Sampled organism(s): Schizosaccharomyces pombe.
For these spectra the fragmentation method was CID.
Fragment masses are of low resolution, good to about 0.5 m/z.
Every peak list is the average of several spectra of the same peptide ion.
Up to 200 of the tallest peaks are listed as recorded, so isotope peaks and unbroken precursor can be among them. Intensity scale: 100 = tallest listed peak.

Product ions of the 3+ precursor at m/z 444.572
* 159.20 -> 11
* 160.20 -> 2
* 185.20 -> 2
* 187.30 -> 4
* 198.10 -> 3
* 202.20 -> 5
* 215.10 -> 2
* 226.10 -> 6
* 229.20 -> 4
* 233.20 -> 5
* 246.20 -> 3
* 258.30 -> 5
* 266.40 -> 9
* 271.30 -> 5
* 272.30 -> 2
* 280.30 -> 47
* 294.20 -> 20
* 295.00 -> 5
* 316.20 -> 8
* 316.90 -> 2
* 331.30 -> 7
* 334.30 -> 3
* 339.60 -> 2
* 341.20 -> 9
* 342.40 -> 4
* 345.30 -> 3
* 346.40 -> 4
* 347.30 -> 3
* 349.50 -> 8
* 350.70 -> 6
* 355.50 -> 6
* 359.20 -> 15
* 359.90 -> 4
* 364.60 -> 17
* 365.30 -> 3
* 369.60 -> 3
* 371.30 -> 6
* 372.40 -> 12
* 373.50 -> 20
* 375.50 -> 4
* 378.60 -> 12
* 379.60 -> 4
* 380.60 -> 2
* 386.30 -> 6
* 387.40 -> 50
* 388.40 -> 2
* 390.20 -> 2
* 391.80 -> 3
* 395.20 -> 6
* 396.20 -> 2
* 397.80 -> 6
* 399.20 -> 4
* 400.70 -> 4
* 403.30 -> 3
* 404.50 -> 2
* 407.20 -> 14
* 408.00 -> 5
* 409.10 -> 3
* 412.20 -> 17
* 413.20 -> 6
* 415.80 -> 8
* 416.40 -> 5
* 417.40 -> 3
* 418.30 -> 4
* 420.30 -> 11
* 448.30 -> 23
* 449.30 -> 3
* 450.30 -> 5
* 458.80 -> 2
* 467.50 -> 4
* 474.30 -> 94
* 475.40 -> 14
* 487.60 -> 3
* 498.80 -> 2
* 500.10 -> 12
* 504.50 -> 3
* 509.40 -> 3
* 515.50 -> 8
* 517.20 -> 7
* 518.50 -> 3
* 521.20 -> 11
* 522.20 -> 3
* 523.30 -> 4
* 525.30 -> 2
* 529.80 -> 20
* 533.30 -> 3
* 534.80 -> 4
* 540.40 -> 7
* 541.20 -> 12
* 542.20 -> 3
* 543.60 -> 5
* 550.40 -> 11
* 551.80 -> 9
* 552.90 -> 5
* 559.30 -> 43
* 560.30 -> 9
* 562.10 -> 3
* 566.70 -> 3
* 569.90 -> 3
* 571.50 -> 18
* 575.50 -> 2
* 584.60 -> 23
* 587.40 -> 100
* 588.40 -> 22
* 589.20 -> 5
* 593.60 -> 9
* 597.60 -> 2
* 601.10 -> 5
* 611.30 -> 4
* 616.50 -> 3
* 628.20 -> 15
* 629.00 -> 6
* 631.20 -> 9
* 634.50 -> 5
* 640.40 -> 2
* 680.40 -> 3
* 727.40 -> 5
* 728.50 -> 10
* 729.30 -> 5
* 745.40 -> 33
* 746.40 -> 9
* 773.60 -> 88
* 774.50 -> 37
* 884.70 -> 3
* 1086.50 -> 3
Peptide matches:
1. MTTPQWIDIVK (prob. 99%)
PTMs: none; Theoretical neutral mass: 1330.6955 Da; Intensity explained: 54%; Backbone bonds with an ion: 8 of 10; Order not fixed by the main ion series: M1-T2, P4-Q5
Annotation:
immonium W: 159.20
b2-H2O+: 215.10
b2+: 233.20
y2+: 246.20
b5++: 280.30
y5++: 294.20
b3-H2O+: 316.20
y3-H2O+: 341.20
y3+: 359.20
b6++: 373.50
y6++: 387.40
y4+: 474.30
y4+ M+1: 475.40
y8++: 500.10
y9++: 550.40
b5+: 559.30
b5+ M+1: 560.30
y5+: 587.40
y5+ M+1: 588.40
b10++: 593.60
b6+: 745.40
b6+ M+1: 746.40
y6+: 773.60
y6+ M+1: 774.50
b9+: 1086.50